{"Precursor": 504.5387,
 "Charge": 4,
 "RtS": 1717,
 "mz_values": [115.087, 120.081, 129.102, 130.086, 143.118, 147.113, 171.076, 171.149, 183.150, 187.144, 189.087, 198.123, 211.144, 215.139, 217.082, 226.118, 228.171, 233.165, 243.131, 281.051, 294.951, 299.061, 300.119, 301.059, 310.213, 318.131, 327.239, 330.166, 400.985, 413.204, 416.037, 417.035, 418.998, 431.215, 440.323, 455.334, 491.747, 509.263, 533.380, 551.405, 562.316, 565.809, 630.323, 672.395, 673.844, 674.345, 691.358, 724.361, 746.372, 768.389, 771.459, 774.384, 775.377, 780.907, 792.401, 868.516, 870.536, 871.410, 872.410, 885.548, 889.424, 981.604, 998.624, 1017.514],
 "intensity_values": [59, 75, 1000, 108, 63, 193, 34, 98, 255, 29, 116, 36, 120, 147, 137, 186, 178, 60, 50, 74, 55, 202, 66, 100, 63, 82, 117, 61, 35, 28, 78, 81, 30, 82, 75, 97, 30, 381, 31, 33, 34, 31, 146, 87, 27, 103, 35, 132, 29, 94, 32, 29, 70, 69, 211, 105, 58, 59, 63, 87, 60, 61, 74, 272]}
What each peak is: y1-H2O 129.10 | y8++ 509.26 | y8 1017.51 | y6 792.40 | y1 147.11 | b2 228.17 | y10++ 630.32 | y12++ 724.36 | b2-NH3 211.14 | b3 327.24 | y1-NH3 130.09 | b8-NH3 868.52 | b4 455.33 | b8 885.55 | internal-TSE 318.13 | internal-ITSE 431.22 | internal-VVKI 440.32 | b9 998.62 | y6-NH3 775.38 | y13++ 780.91 | internal-TSE-H2O 300.12 | b3-NH3 310.21 | internal-SEI 330.17 | b9-NH3 981.60 | y5 691.36 | y4 562.32 | y9++ 565.81 | y6-H2O 774.38 | y11++ 673.84
Match: KVVKITSEIPQTERMQK
Match probability: 0.99
Mods: none
Calculated monoisotopic mass: 2014.1245 Da
Precursor mass error: +0.6 ppm
Cleavages seen: 12 of 16
Source protein: SAP domain-containing ribonucleoprotein (SARNP, P82979)
Position in protein: 89-105
Organism: Homo sapiens

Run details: Species of origin: Homo sapiens. The peptides come from proteins digested with trypsin. The fragments were produced by HCD.